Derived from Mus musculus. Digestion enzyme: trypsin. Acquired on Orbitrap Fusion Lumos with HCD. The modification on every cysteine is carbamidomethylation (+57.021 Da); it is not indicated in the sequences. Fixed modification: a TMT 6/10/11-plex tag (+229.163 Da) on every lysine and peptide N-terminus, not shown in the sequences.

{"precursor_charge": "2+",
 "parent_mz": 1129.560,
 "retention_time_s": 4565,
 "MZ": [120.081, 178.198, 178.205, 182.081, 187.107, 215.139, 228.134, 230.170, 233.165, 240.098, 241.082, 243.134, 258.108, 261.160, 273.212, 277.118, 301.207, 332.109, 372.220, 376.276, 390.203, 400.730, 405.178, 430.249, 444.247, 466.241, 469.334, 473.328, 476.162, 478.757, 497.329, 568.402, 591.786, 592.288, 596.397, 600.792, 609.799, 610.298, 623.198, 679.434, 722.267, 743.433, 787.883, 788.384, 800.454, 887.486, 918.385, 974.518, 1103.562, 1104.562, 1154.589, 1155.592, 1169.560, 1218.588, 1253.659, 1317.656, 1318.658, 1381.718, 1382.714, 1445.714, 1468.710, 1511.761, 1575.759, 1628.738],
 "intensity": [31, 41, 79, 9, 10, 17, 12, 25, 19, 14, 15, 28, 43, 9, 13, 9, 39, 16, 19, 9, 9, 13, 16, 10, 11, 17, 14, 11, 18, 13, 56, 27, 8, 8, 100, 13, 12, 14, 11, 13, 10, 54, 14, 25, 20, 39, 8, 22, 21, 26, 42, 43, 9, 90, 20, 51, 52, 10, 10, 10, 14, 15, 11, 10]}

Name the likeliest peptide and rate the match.
1. APVVM[Oxidation]GSSEDVQEFLEIY, 99%

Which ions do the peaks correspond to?
immonium F at 120.081, y1 at 182.081, intact tag at 230.170, a1 at 273.212, b1 at 301.207, int SED at 332.109, int EFL at 390.203, int QEF at 405.178, a3 at 469.334, b3 at 497.329, a4 at 568.402, b4 at 596.397, b5-CH4SO at 679.434, b5 at 743.433, b6 at 800.454, b7 at 887.486, b8 at 974.518, b9 at 1103.562, b9 13C at 1104.562, b10-CH4SO at 1154.589, b10-CH4SO 13C at 1155.592, b10 at 1218.588, b11-CH4SO at 1253.659, b11 at 1317.656, b11 13C at 1318.658, b12-CH4SO at 1381.718, b12-CH4SO 13C at 1382.714, b12 at 1445.714

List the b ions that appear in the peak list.
b1, b3, b4, b5, b6, b7, b8, b9, b10, b11 and b12.

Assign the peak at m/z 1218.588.
The peak at m/z 1218.588 is the ion b10, which here means the first 10 residues (APVVMGSSED), charge 1+.

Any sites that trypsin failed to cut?
There are none.